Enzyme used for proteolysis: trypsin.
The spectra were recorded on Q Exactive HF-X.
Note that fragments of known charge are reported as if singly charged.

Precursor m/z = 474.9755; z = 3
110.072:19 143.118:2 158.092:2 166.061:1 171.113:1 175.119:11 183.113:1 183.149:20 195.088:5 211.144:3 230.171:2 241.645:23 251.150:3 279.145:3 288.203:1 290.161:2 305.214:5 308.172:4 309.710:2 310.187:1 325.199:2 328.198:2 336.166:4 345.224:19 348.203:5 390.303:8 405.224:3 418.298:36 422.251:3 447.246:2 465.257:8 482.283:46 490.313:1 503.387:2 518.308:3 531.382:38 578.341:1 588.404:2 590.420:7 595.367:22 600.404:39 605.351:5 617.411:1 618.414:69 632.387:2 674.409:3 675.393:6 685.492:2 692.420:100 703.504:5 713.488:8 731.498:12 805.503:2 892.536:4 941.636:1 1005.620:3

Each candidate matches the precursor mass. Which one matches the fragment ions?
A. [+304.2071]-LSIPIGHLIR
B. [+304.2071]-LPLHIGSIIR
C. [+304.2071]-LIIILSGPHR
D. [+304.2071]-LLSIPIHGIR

Choice D ([+304.2071]-LLSIPIHGIR). Matched b and y ions by option: 7 for A, 4 for B, 5 for C and 15 for D.

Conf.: high
Marked peaks: 110.072 -> imm. H, 143.118 -> int GI-28, 158.092 -> y1-17, 171.113 -> int GI, 175.119 -> y1, 183.149 -> int IP-28, 195.088 -> int HG, 211.144 -> int IP, 241.645 -> y4^2, 251.150 -> int IH, 288.203 -> y2, 305.214 -> tag ion, 308.172 -> int IHG, 328.198 -> y3-17, 345.224 -> y3, 348.203 -> int PIH, 390.303 -> a1, 405.224 -> int PIHG, 418.298 -> b1, 465.257 -> y4-17, 482.283 -> y4, 503.387 -> a2, 518.308 -> int PIHGI, 531.382 -> b2, 578.341 -> y5-17, 590.420 -> a3, 595.367 -> y5, 600.404 -> b3-18, 618.414 -> b3, 675.393 -> y6-17, 692.420 -> y6, 703.504 -> a4, 713.488 -> b4-18, 731.498 -> b4, 805.503 -> y7, 892.536 -> y8, 941.636 -> b6, 1005.620 -> y9